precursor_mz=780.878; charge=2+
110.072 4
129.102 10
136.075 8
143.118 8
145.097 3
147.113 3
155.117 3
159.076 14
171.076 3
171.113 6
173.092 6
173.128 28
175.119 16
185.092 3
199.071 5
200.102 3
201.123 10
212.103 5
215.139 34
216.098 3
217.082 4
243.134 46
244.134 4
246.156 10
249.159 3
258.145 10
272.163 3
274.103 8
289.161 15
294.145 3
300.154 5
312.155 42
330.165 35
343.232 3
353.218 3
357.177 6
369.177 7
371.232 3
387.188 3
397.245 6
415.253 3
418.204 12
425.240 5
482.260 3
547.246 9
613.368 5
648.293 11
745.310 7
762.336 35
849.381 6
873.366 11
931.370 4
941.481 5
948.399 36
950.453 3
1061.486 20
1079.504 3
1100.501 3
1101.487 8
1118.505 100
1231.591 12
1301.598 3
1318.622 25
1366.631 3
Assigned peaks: y1 175.119, y2 289.161, y3 418.204, y4 547.246, y5 648.293, y6 762.336, y7 948.399, y8 1061.486, y9 1118.505, y10 1231.591, y11 1318.622, b2 243.134, b3 330.165, y6-NH3 745.310, y7-NH3 931.370, y9-H2O 1100.501, y9-NH3 1101.487, y11-NH3 1301.598, b3-H2O 312.155, b4-H2O 425.240, b5-H2O 482.260, a2 215.139, int. IG-CO 143.118, int. IG 171.113, int. SI-CO 173.128, int. ES-H2O 199.071, int. SI 201.123, int. NT 216.098, int. ES 217.082, int. SIG 258.145, int. LE[Carbamidomethyl]-CO 272.163, int. LE[Carbamidomethyl] 300.154, int. GLE[Carbamidomethyl] 357.177, int. ESIG 387.188
Putative peptide: LESIGLE[Carbamidomethyl]NTEENR (good, 90%)
Residues the ladder does not order: L1-E2

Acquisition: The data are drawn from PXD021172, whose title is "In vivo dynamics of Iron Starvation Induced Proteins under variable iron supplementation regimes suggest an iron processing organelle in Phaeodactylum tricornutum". Organism(s): Phaeodactylum tricornutum. The proteins were cleaved with trypsin. For these measurements the instrument was Q Exactive Plus.